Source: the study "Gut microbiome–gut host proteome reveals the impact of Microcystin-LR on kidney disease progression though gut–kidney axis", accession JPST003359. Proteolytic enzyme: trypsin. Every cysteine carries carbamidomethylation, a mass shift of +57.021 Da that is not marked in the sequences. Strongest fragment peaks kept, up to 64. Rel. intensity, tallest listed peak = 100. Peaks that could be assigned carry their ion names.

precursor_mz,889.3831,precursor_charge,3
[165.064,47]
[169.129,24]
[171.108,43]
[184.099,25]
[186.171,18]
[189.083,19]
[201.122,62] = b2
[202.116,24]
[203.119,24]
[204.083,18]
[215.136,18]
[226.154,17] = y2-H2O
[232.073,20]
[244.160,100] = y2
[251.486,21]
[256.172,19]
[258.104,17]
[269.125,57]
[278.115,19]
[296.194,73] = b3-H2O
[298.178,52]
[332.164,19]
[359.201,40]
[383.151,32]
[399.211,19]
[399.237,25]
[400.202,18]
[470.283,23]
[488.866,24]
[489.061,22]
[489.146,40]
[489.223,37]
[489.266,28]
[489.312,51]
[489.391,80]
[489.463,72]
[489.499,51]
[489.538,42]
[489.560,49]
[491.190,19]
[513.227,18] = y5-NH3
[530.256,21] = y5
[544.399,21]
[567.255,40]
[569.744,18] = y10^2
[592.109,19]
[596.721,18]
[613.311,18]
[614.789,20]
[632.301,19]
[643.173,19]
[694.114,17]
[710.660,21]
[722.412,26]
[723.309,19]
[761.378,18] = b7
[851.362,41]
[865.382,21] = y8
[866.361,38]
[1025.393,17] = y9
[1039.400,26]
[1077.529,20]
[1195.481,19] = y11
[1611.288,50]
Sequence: VTIP[+15.9949]GNYYQQMCGLCGDYNGDPK, probability 70%; or VTIPGNYYQQM[+15.9949]CGLCGDYNGDPK, probability 20%
Too few site-determining ions to place the modification firmly.
Observed mass: 2665.127 Da